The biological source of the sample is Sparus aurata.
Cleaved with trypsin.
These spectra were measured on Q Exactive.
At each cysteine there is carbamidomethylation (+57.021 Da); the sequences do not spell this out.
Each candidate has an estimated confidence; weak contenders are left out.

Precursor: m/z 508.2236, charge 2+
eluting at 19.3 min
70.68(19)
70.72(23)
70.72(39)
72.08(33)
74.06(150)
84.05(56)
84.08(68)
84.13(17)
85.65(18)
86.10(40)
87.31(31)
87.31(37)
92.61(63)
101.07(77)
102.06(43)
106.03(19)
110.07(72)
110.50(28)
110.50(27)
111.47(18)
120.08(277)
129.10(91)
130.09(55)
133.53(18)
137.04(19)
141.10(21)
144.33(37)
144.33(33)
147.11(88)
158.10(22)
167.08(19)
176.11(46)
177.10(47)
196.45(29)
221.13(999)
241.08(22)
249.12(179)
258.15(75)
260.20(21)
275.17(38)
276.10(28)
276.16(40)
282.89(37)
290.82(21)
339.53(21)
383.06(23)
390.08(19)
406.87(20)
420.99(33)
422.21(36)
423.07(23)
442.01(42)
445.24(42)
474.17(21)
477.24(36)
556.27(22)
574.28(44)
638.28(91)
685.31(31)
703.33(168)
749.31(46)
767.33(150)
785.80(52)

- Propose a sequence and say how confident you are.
  TFEESM[Oxidation]QK [99%]

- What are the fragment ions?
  {"a2": 221.13, "imm. F": 120.08, "b2": 249.12, "y6-CH4SO": 703.33, "a1": 74.06, "y6": 767.33, "y5": 638.28, "y1-H2O": 129.10, "y1": 147.11, "imm. Q": 101.07, "y2-NH3": 258.15, "imm. K-NH3": 84.08, "imm. E-H2O": 84.05, "y1-NH3": 130.09, "y6-H2O": 749.31, "y5-CH4SO": 574.28, "imm. E": 102.06, "y4-CH4SO": 445.24, "y2": 275.17, "y3": 422.21, "internal M[Oxidation]Q": 276.10}

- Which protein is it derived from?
  Carbamoyl-phosphate synthase [ammonia], mitochondrial (CPS1, A0A671W8B0), residues 837 to 844.